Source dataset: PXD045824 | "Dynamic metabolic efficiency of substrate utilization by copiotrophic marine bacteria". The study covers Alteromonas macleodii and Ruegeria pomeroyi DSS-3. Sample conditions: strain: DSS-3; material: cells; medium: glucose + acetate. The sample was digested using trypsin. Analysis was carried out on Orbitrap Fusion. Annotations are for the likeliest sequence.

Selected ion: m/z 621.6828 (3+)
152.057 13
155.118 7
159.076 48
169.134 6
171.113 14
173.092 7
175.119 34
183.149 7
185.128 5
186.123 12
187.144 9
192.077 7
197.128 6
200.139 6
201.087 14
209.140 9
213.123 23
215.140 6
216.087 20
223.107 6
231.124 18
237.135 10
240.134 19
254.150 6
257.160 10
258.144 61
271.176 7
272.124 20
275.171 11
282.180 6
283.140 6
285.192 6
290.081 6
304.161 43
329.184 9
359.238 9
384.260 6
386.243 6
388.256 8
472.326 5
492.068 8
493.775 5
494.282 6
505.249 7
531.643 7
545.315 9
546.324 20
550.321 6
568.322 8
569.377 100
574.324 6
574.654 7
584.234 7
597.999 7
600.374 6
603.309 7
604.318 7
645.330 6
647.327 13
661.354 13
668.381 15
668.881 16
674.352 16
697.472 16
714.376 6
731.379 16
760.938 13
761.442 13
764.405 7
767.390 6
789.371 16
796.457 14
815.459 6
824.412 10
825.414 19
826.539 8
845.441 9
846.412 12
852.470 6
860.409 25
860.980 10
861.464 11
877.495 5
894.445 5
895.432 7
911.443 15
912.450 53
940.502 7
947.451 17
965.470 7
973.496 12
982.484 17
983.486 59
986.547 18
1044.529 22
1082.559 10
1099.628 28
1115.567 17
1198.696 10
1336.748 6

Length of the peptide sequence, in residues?
17 residues in total.

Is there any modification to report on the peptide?
Yes. Modification list: carbamidomethylation on C10.

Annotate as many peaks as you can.
y1 175.119; y3 359.238; y4 472.326; y5 569.377; y5^2 285.192; y6 697.472; y8 986.547; y8^2 493.775; y9 1099.628; y9^2 550.321; y10 1198.696; y11^2 668.381; y13^2 760.938; y14^2 796.457; y15^2 860.980; y15^3 574.324; y16^3 597.999; b3 272.124; b8 764.405; b9 877.495; y2-17 271.176; y15-17^2 852.470; b7-18 647.327; internal AGK 257.160; internal PIA 282.180; y8^2 iso1 494.282; y15^3 iso1 574.654; y11^2 iso1 668.881; y13^2 iso1 761.442

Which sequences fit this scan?
AAEAGKHVLC[+57.0215]EKPIALR [99%]
Probably co-isolated: SAVASYDGTLQK (2+), giving b2 159.076; b3 258.144; y2 275.171; b4 329.184; y3 388.256; y5 546.324; y6 661.354; y7 824.412; y8 911.443; y9 982.484